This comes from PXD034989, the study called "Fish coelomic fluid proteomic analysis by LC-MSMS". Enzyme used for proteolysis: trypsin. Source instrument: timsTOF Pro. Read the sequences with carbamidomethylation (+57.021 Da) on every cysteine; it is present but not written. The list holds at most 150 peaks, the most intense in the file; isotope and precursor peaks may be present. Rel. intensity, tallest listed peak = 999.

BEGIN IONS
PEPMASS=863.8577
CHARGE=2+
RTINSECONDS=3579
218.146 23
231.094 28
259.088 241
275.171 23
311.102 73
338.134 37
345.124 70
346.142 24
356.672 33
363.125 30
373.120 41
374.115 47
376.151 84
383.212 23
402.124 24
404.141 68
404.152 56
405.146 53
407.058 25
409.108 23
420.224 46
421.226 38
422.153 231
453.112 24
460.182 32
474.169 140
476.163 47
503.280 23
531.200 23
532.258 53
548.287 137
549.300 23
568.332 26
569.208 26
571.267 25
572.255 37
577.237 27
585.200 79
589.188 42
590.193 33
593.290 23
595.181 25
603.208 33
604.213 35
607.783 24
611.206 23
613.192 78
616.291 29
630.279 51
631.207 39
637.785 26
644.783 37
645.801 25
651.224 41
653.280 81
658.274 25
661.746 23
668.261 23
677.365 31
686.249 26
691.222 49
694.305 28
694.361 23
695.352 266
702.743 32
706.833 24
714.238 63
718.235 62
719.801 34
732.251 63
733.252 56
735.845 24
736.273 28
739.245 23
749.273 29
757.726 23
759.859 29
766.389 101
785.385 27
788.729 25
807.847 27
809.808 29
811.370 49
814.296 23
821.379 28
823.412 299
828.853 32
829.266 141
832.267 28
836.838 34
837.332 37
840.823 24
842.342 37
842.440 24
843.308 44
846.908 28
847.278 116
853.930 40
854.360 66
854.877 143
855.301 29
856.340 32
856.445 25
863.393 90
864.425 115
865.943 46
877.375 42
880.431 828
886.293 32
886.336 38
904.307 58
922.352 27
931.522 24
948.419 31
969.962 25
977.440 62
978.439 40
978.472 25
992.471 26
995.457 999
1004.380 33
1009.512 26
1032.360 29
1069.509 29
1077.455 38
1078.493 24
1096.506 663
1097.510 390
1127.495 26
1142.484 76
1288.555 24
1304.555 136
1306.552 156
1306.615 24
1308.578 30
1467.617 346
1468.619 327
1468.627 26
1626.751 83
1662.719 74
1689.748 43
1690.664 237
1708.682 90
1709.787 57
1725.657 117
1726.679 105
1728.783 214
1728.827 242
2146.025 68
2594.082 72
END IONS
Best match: EEYYM(ox)DGGAFQCLK (99%)
Mods: oxidation on M5
Calculated mass: 1725.7015 Da
Error: -0.4 ppm
Explained intensity: 38%
Bond coverage: 10 of 13
Residues whose order the peaks leave open: C12-K14
Identified fragments: 420.22 y3; 548.29 y4; 695.35 y5; 766.39 y6; 823.41 y7; 880.43 y8; 995.46 y9; 1142.48 y10; 653.28 y11^2; 259.09 b2; 422.15 b3; 732.25 b5; 847.28 b6; 904.31 b7; 1032.36 b9; 977.44 y9-H2O; 1078.49 y10-CH4SO; 404.14 b3-H2O; 714.24 b5-H2O; 829.27 b6-H2O; 886.29 b7-H2O; 231.09 a2; 311.10 internal YM(ox); 474.17 internal YYM(ox); 603.21 internal EYYM(ox); 733.25 b5 M+1; 978.44 y9-H2O M+1